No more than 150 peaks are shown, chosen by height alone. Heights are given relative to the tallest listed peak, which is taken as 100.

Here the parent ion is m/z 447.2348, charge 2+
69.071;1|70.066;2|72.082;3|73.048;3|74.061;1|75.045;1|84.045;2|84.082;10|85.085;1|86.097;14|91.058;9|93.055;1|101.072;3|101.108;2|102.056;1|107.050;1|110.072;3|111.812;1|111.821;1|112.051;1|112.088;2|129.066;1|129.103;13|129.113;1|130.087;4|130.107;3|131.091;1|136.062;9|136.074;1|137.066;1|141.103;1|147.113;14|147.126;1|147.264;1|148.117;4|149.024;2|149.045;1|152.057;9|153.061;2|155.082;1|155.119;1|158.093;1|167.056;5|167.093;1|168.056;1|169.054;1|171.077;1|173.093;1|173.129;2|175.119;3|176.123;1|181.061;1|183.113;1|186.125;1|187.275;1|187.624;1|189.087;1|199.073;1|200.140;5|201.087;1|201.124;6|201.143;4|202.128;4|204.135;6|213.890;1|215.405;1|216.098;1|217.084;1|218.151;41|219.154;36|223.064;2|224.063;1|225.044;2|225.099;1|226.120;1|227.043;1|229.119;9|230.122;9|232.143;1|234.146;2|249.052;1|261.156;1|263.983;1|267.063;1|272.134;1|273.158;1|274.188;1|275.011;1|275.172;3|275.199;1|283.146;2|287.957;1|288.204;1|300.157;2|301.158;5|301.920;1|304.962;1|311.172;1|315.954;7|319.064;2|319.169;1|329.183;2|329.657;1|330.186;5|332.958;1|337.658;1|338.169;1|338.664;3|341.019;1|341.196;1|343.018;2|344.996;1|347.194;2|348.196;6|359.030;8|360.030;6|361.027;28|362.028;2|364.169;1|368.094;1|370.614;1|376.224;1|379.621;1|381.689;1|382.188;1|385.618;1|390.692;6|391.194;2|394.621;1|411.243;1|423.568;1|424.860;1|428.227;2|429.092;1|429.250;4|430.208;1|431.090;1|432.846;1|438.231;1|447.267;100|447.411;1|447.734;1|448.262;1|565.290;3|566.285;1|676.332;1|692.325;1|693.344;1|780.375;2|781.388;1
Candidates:
  ISQHSHGK 0.99
PTMs: none | Chemical formula: C37H60N14O12 | Monoisotopic mass: 892.4515 Da | Error: +4.0 ppm | Intensity explained: 21% | Bonds covered: 7 of 7 | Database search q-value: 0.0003 | Taxon: Homo sapiens | Neutral mass: 892.455 Da | Residues the ladder does not order: none
Peaks accounted for: 147.113 (y1), 86.097 (imm L/I), 129.103 (y1-18), 84.082 (imm K-17), 204.135 (y2), 390.692 (y7^2), 201.124 (b2), 130.087 (y1-17), 101.072 (imm Q), 110.072 (imm H), 565.290 (y5), 130.107 (y1-18 iso1), 338.664 (y6-17^2), 101.108 (imm K), 780.375 (y7), 391.194 (y7^2 iso1), 173.129 (a2), 283.146 (y5^2), 329.183 (b3), 84.045 (imm Q-17), 428.227 (y4), 186.125 (y2-18), 341.196 (y3), 85.085 (imm K-17 iso1), 381.689 (y7-18^2), 338.169 (y6-18^2), 438.231 (prec-18^2), 131.091 (y1-17 iso1), 183.113 (b2-18), 311.172 (b3-18), 382.188 (y7-18^2 iso1), 693.344 (y6)

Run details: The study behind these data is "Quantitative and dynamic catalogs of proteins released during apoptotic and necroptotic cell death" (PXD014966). Species of origin: Homo sapiens. Sample conditions: time: 3 h; method: label-free. Proteolysis was carried out with trypsin. The data were collected using HCD fragmentation.